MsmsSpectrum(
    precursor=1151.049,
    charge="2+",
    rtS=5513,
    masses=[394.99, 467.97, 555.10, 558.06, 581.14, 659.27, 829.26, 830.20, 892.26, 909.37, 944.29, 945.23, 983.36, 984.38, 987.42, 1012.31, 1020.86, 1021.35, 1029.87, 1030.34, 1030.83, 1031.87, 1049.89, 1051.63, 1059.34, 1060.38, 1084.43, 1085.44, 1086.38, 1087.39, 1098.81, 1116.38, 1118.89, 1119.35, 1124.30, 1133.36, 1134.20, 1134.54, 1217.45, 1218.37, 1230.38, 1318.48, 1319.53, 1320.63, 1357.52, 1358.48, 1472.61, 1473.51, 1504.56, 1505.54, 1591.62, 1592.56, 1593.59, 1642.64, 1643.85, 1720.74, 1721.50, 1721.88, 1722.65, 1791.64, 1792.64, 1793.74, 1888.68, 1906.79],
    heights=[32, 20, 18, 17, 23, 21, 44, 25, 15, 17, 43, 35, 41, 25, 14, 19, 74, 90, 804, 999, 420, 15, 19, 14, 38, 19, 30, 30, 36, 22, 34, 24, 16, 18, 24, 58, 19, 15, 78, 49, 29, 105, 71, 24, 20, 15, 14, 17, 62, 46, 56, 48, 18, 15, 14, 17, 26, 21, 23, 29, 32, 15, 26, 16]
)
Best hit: LEPGLAESWTASDDGLTYTFK
Assignment confidence: confident
Labelled peaks: [(394.99, "y3"), (659.27, "y5"), (829.26, "y7"), (944.29, "y8"), (1059.34, "y9"), (1217.45, "y11"), (1318.48, "y12"), (1504.56, "y13"), (1591.62, "y14"), (1791.64, "y16"), (1030.34, "y19(2+)"), (581.14, "b6"), (983.36, "b9"), (1084.43, "b10"), (1357.52, "b13"), (1472.61, "b14"), (1642.64, "b16"), (1906.79, "b18"), (1020.86, "y19-18(2+)"), (1888.68, "b18-18"), (830.20, "y7 13C"), (984.38, "b9 13C"), (1060.38, "y9 13C"), (1218.37, "y11 13C"), (1319.53, "y12 13C"), (1358.48, "b13 13C"), (1505.54, "y13 13C"), (1592.56, "y14 13C"), (1792.64, "y16 13C")]

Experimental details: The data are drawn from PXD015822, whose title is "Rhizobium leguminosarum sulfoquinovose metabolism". The sample material stems from Rhizobium cf. leguminosarum. Digestion enzyme: trypsin. Instrument: LTQ Orbitrap Elite; fragmentation: CID. Fragment m/z values are accurate only to about 0.5.